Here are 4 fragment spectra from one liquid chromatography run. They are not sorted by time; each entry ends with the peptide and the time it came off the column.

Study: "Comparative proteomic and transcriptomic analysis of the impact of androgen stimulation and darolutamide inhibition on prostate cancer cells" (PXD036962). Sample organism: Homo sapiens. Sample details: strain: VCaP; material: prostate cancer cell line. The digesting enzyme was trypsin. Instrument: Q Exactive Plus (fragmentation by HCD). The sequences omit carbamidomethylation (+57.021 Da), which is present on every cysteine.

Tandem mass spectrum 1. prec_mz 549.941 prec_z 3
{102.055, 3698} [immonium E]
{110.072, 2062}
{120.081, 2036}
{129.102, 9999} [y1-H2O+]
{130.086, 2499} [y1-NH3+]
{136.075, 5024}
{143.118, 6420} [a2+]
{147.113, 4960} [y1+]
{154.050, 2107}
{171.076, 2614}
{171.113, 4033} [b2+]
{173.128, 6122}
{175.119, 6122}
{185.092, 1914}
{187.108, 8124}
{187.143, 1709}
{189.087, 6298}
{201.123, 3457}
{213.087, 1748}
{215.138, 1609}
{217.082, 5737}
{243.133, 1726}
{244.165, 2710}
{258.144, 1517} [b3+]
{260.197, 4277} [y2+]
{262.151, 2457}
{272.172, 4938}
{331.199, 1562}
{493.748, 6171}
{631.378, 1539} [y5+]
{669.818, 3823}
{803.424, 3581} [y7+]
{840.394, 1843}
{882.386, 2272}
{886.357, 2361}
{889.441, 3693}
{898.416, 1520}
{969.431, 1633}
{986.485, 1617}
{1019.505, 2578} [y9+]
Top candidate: VASLEESEGN[Deamidated]KQDLK (prob. 95%)
RT (min): 32.3

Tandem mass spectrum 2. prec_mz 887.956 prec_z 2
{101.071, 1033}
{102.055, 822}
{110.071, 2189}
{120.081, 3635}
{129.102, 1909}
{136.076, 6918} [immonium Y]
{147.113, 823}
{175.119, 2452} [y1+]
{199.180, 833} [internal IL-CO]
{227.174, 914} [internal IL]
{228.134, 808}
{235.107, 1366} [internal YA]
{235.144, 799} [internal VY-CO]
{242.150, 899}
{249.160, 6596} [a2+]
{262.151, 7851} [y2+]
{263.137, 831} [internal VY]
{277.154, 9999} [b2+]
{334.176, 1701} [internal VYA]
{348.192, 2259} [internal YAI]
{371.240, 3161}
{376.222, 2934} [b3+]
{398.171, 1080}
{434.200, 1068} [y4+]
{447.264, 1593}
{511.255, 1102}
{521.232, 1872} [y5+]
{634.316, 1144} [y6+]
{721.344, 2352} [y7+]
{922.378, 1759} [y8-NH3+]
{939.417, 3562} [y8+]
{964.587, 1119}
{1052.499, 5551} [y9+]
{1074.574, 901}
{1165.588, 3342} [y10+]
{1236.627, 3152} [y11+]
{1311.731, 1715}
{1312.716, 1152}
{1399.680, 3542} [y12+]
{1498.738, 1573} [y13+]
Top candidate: YLVYAILW[Dioxidation]SLSGDSR (prob. 90%)
RT (min): 103.4

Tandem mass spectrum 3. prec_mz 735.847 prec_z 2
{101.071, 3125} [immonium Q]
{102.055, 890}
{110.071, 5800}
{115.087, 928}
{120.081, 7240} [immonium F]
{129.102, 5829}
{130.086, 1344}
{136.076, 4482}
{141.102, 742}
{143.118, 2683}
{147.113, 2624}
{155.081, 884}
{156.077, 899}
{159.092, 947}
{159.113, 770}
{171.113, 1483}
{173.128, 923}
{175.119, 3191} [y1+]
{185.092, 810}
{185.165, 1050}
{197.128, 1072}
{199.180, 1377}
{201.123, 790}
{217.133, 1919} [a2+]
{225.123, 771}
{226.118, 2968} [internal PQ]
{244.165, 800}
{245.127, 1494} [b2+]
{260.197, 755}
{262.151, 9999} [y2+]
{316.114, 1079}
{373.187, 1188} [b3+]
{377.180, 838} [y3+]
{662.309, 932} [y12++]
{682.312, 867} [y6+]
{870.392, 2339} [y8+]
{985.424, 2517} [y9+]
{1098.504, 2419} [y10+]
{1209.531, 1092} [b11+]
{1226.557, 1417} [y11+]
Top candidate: FPQLDSTSFAN[Deamidated]SR (prob. 99%)
RT (min): 61.0

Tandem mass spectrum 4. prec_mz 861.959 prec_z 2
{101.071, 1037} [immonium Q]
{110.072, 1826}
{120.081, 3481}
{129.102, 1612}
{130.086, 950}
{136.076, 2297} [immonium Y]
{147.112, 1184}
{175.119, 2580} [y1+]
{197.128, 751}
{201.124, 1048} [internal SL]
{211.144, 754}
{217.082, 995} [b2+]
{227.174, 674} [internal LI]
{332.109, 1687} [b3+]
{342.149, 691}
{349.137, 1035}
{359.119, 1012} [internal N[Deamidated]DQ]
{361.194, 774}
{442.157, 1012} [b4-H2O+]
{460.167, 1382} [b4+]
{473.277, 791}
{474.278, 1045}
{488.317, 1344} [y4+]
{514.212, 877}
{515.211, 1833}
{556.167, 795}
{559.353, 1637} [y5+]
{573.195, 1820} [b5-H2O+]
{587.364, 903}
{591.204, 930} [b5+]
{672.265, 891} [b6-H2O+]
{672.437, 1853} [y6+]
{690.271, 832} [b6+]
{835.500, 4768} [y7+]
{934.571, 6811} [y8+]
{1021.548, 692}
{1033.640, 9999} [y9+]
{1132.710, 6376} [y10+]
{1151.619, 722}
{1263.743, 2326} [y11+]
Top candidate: TN[Deamidated]DQMVVVYLASLIR (prob. 98%)
RT (min): 110.5